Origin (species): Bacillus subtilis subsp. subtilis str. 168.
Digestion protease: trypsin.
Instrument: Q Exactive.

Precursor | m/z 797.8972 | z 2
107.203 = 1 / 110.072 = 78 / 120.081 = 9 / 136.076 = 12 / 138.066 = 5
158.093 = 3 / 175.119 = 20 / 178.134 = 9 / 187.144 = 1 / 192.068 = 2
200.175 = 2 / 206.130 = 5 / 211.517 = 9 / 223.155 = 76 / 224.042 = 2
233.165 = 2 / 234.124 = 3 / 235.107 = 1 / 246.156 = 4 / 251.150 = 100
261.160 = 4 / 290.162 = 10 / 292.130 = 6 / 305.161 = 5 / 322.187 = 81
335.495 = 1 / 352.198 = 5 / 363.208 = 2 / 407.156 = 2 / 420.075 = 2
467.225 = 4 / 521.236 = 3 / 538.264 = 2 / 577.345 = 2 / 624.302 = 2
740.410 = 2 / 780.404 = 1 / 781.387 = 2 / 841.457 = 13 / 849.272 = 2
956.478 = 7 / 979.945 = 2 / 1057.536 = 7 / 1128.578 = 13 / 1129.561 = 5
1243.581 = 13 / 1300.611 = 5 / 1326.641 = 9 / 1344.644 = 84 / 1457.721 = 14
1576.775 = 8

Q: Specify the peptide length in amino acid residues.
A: The peptide has 14 residues.

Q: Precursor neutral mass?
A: Multiplying (m/z − 1.00728) by 2 gives a neutral mass of 1593.780 Da.

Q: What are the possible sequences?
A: HLTDATDTYFAIAR
Reliability: confident, 99%

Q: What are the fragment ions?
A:
b2 251.150
y12 1344.644
imm(H) 110.072
a2 223.155
y1 175.119
y13 1457.721
y7 841.457
y10 1128.578
imm(Y) 136.076
y12-H2O 1326.641
imm(F) 120.081
y8 956.478
y9 1057.536
b3 352.198
b4 467.225
y2 246.156
y1-NH3 158.093
y6 740.410
y5 577.345
b5 538.264

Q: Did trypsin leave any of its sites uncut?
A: The peptide contains none.